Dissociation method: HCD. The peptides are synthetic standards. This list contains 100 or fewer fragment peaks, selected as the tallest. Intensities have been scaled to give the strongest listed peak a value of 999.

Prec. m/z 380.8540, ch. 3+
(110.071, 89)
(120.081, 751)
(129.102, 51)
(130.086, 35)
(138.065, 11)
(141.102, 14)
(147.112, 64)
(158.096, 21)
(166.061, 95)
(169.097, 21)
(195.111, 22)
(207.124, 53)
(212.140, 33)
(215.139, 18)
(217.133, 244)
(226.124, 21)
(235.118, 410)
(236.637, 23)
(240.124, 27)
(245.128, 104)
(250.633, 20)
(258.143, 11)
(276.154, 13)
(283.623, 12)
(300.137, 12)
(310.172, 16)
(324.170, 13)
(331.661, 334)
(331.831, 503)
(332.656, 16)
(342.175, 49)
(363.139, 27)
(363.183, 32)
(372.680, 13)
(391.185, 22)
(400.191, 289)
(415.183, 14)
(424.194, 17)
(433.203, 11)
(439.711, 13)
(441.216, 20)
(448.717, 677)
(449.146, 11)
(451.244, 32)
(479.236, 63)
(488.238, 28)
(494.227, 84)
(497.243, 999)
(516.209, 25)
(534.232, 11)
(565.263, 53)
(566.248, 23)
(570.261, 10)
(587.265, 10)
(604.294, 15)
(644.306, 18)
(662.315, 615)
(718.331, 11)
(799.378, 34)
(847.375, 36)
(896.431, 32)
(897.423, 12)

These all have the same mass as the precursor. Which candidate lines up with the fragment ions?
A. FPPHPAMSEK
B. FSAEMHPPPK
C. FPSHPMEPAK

Candidate A.

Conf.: 0.99
Matched peaks:
y(1): 147.112
y(2): 276.154
y(3): 363.183
y(4): 494.227
y(5): 565.263
y(6): 662.315
y(6)^2: 331.661
y(7): 799.378
y(7)^2: 400.191
y(8): 896.431
y(8)^2: 448.717
y(9)^2: 497.243
y(9)^3: 331.831
b(2): 245.128
b(4): 479.236
b(4)^2: 240.124
b(6)^2: 324.170
b(8)^2: 433.203
y(1)-H2O: 129.102
y(1)-NH3: 130.086
y(2)-H2O: 258.143
y(6)-H2O: 644.306
y(7)-H2O^2: 391.185
y(8)-H2O^2: 439.711
y(9)-H2O^2: 488.238
b(8)-H2O^2: 424.194
a(2): 217.133
a(4): 451.244
PA-CO internal: 141.102
PA internal: 169.097
PP internal: 195.111
PH-CO internal: 207.124
PH internal: 235.118
PAM internal: 300.137
PAMSE internal: 516.209
imm. H: 110.071
imm. F: 120.081